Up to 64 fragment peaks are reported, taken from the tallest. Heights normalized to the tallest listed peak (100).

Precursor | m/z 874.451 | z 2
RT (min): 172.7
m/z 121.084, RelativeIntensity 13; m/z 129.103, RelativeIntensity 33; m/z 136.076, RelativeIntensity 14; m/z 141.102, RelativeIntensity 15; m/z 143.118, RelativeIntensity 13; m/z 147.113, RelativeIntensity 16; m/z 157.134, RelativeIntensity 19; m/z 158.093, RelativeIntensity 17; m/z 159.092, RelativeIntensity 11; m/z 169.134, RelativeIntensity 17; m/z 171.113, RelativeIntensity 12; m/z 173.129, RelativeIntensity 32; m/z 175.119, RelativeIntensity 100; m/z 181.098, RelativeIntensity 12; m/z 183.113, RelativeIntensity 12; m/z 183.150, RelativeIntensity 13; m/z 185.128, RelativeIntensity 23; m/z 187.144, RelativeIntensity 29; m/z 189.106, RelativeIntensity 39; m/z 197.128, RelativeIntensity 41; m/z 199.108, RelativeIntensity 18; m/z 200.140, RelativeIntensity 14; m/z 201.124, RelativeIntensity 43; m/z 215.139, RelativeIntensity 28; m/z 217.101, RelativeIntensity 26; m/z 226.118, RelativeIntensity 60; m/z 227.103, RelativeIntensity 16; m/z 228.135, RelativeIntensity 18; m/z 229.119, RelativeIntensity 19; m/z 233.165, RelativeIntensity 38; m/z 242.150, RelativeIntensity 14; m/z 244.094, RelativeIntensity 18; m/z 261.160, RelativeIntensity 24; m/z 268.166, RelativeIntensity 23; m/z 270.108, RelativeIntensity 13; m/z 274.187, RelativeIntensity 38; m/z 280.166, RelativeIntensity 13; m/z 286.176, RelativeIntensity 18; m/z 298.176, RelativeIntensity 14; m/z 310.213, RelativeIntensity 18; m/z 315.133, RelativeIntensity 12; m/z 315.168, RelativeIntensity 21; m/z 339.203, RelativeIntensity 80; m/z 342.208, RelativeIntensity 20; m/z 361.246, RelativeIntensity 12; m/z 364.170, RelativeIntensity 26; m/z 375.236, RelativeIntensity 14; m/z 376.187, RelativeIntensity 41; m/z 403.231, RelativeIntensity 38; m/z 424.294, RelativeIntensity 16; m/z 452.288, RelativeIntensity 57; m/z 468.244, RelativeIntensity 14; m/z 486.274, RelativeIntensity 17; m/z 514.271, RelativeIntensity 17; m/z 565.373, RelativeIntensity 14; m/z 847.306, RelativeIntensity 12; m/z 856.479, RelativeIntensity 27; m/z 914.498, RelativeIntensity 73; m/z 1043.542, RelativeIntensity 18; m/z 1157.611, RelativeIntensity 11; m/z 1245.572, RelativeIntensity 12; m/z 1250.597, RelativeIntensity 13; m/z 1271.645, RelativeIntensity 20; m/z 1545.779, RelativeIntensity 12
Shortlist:
#1 CIFLDLEPTVVDEVR | 99%
PTMs: none | Elemental formula: C78H126N18O25S | Calculated mass: 1746.8862 Da | Precursor neutral mass: 1746.887 Da
Ions assigned:
y1-NH3: 158.09
y1: 175.12
a2: 189.11
b2: 217.10
y2: 274.19
int. PTV-H2O: 280.17
int. PTV: 298.18
b3: 364.17
int. FLD: 376.19
y3: 403.23
y8: 914.50
y9: 1043.54
y11: 1271.65

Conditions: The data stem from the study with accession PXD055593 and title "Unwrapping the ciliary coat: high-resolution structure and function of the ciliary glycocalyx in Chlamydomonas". The sample was prepared from Chlamydomonas reinhardtii. Sample conditions: strain: M32; genotype: wild type; material: isolated cilia. Digest: trypsin. Data were collected with HCD fragmentation on Q Exactive HF.